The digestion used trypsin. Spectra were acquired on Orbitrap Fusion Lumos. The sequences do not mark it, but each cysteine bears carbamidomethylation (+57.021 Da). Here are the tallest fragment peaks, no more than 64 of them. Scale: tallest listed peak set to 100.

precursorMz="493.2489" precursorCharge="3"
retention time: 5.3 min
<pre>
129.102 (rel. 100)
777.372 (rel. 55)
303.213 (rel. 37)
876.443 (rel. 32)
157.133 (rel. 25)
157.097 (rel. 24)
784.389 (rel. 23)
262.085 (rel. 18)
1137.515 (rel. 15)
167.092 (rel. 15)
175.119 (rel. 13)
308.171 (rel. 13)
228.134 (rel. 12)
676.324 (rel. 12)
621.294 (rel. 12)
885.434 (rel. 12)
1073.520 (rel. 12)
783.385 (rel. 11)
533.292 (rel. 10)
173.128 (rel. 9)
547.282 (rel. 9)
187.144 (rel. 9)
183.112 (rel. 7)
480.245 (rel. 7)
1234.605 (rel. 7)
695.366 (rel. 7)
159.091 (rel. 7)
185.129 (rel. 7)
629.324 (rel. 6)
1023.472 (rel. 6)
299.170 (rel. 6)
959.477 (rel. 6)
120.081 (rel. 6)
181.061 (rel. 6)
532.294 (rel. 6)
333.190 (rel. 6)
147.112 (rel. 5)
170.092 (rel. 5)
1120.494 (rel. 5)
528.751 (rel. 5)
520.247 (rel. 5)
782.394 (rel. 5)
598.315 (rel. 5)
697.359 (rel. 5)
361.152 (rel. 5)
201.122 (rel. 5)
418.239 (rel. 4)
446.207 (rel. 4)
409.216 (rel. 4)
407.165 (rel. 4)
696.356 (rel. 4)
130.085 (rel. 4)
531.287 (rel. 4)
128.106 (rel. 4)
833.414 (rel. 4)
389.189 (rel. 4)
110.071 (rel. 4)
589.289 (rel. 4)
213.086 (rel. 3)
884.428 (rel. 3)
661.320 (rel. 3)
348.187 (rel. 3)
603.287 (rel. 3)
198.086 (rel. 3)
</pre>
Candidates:
1) GVAINM(+15.99)VTEEDKR | confident, 99%
Modifications: oxidation on M6; Formula: C60H104N18O23S; Calculated mass: 1476.7242 Da; Backbone bonds with an ion: 11 of 12; Residues the ladder does not order: G1-V2
Labelled peaks: y_1 175.119, y_2 303.213, y_3 418.239, y_4 547.282, y_5 676.324, y_6 777.372, y_6++ 389.189, y_7 876.443, y_8 1023.472, y_9 1137.515, y_11++ 661.320, b_2 157.097, b_3 228.134, y_8-CH4SO 959.477, y_9-CH4SO 1073.520, y_9-NH3 1120.494, y_11-CH4SO++ 629.324, a_2 129.102, int. AI-CO 157.133, int. VT-CO 173.128, int. VT-H2O 183.112, int. AI 185.129, int. VT 201.122, int. NM(+15.99) 262.085, int. AIN 299.170, int. NM(+15.99)V 361.152, int. AINM(+15.99) 446.207